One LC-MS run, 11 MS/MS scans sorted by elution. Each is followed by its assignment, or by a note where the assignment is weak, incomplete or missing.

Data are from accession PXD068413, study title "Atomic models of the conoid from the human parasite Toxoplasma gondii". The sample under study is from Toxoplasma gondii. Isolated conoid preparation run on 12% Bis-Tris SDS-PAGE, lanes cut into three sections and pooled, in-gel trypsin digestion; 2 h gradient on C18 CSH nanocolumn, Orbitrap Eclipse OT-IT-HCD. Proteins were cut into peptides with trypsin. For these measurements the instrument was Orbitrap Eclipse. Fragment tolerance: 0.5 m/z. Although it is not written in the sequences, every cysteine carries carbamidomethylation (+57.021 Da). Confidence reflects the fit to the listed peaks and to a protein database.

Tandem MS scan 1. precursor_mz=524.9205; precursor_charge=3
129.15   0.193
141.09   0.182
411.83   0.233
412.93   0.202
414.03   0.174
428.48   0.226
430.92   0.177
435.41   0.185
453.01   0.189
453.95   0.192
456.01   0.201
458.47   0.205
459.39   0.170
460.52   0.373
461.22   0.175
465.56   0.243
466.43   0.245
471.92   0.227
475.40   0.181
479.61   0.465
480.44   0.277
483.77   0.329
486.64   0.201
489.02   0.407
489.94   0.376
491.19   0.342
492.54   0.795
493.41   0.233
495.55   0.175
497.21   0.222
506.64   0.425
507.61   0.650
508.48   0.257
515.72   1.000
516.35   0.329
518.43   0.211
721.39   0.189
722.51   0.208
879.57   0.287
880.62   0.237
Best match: unidentified

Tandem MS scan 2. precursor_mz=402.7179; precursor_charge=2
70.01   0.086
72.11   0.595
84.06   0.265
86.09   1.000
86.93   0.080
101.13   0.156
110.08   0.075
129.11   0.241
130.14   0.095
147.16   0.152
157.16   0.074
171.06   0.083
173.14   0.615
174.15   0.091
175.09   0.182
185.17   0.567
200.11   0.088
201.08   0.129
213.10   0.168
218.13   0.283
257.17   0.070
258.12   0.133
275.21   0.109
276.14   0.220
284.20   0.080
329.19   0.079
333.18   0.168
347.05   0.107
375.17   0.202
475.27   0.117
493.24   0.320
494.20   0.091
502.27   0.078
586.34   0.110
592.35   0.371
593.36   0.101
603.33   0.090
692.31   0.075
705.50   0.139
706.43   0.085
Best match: VLVCDAK [secure]
Ions assigned:
* 86.09 = imm. L/I
* 129.11 = y1-H2O
* 147.16 = y1
* 185.17 = a2
* 200.11 = y2-H2O
* 213.10 = b2
* 218.13 = y2
* 284.20 = a3
* 333.18 = y3
* 475.27 = y4-H2O
* 493.24 = y4
* 494.20 = y4 M+1
* 592.35 = y5
* 593.36 = y5 M+1
* 705.50 = y6

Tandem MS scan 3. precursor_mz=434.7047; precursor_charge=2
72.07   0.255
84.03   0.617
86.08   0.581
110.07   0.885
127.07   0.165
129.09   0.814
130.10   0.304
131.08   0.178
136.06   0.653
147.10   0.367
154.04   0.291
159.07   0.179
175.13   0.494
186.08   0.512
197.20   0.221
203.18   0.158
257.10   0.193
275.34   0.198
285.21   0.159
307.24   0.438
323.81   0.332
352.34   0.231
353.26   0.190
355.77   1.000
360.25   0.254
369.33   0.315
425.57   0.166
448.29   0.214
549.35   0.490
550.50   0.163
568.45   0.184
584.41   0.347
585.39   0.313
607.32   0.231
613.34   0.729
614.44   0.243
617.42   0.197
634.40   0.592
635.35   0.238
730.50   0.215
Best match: not identified

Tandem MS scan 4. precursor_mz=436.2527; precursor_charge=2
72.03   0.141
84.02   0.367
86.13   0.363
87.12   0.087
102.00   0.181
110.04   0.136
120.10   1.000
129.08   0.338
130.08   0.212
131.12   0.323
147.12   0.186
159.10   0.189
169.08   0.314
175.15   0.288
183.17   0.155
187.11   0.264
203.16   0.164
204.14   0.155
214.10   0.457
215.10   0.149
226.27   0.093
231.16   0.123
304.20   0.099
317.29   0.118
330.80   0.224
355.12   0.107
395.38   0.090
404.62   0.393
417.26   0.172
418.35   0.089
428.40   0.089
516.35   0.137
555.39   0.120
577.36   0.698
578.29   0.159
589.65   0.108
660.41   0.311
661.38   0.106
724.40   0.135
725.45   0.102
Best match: not identified

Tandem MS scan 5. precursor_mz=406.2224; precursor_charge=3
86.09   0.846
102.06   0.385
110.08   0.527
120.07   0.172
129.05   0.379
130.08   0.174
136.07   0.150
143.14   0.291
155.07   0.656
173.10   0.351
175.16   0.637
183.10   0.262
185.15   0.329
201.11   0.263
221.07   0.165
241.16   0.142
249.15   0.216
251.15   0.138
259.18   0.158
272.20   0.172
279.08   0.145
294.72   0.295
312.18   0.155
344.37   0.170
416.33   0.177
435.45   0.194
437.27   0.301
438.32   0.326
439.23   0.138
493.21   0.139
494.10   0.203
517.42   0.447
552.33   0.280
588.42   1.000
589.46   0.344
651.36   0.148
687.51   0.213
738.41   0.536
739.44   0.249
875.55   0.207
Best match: EAEEAVATLKR [probable]
Ions assigned:
* 86.09 = imm. L/I
* 102.06 = a1
* 173.10 = a2
* 175.16 = y1
* 183.10 = b2-H2O
* 201.11 = b2
* 259.18 = y4(2+)
* 294.72 = y5(2+)
* 312.18 = b3-H2O
* 344.37 = y6(2+)
* 416.33 = y3
* 435.45 = y8-H2O(2+)
* 517.42 = y4
* 588.42 = y5
* 589.46 = y5 M+1
* 687.51 = y6

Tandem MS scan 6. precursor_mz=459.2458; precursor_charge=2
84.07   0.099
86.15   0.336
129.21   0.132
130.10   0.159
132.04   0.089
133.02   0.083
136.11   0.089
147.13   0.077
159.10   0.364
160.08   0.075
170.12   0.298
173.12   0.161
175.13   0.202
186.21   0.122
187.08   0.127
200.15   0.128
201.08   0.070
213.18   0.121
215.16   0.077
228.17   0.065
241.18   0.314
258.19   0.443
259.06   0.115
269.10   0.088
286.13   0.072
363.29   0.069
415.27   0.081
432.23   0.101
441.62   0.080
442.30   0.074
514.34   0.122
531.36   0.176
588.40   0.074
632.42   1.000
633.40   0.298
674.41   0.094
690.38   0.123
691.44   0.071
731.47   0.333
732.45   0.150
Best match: WVTVQER [probable]
Ions assigned:
* 175.13 = y1
* 258.19 = a2
* 415.27 = y3-NH3
* 432.23 = y3
* 514.34 = y4-NH3
* 531.36 = y4
* 632.42 = y5
* 633.40 = y5 M+1
* 731.47 = y6
* 732.45 = y6 M+1

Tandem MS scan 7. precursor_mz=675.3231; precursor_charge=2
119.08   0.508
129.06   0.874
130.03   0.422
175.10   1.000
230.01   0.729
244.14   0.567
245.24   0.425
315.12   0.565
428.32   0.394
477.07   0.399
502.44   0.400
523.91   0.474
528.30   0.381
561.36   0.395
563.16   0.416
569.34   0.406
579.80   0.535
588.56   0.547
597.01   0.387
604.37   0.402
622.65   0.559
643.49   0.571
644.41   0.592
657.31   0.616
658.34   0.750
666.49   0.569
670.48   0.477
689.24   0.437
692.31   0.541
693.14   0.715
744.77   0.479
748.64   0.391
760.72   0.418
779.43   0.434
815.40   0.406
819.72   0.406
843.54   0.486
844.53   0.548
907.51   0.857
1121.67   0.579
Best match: unknown

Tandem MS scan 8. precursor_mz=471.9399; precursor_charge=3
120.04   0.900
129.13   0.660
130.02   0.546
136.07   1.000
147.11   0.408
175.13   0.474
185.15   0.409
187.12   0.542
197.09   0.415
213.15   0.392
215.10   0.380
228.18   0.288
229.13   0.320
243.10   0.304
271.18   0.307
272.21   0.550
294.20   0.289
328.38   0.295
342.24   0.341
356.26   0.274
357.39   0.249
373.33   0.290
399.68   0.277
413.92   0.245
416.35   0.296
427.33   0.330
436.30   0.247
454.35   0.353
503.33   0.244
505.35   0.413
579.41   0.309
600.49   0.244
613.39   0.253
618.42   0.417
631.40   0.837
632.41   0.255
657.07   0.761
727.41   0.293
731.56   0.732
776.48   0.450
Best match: unassigned

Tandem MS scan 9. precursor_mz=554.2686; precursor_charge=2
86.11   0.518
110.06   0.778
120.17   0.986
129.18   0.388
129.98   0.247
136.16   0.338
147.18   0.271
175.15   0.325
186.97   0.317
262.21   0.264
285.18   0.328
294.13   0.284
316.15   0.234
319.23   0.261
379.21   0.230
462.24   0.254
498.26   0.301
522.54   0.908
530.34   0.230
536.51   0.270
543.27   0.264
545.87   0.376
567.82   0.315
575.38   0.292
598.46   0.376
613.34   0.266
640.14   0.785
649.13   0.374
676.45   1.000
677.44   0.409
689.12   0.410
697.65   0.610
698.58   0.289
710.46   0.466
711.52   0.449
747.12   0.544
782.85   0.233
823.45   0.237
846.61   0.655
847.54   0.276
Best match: not identified

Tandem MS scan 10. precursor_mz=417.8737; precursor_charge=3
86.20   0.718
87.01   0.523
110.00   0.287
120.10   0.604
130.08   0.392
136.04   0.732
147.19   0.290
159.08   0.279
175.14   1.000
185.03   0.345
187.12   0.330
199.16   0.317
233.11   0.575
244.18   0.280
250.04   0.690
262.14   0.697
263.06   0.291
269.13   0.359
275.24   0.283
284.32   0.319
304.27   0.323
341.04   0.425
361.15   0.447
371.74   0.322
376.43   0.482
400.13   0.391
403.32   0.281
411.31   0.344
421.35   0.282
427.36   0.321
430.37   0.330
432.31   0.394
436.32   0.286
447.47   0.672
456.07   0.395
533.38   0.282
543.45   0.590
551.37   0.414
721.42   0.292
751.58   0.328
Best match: unknown

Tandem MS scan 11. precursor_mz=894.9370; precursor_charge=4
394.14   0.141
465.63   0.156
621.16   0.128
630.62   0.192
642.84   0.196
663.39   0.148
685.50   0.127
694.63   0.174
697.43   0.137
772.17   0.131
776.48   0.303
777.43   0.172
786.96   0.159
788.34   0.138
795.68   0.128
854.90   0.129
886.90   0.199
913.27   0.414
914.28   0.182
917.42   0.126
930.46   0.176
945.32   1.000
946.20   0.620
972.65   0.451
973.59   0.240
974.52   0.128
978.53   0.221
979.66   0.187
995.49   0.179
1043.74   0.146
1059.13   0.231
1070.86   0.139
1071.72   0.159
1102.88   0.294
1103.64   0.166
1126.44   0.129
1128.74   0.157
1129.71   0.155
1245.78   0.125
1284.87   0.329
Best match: SDPPYHPALPGLQSEVPM(+15.99)TDYHGVPTYHVSLR [probable]
Ions assigned:
* 630.62 = y16(3+)
* 697.43 = b6
* 776.48 = b7-H2O
* 777.43 = b7-H2O M+1
* 795.68 = b15(2+)
* 945.32 = y16(2+)
* 972.65 = y8
* 973.59 = y8 M+1
* 978.53 = b9
* 1059.13 = y18(2+)
* 1071.72 = y9
* 1102.88 = y19(2+)
* 1128.74 = y10
* 1245.78 = b12